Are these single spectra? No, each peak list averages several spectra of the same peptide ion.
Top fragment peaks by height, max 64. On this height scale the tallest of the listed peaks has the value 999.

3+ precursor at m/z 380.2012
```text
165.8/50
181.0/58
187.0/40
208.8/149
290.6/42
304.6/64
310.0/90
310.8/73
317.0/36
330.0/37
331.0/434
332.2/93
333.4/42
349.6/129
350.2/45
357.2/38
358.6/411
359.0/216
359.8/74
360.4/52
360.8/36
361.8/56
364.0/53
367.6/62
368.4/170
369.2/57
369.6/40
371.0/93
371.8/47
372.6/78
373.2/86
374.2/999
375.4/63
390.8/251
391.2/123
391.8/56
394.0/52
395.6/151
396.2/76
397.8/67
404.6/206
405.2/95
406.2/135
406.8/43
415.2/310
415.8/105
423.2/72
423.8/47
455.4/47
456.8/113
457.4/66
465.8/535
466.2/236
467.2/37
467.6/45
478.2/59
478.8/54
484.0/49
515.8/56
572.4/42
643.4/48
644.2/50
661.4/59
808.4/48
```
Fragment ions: 374.2 -> precursor-H2O 3+, 465.8 -> y8 2+, 331.0 -> y3, 358.6 -> y6 2+, 415.2 -> y7 2+, 404.6 -> b7 2+, 395.6 -> b7-H2O 2+, 208.8 -> b2, 406.2 -> y7-H2O 2+, 349.6 -> y6-H2O 2+, 456.8 -> y8-H2O 2+, 310.0 -> b3, 423.2 -> b4, 478.2 -> y4, 181.0 -> a2, 808.4 -> b7
Putative peptide: E[-18.0106]PTIHTFPSK
Posterior probability: 99%
Runners-up: nothing close
Modifications: cyclisation to pyroglutamate on E1
Molecular formula: C53H79N13O15
Calculated monoisotopic mass: 1137.5819 Da
Intensity explained: 53%
Cleavages seen: 5 of 9

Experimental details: The analysed material came from Danio rerio. Tandem mass spectra were obtained by CID. Fragment m/z values are accurate only to about 0.5.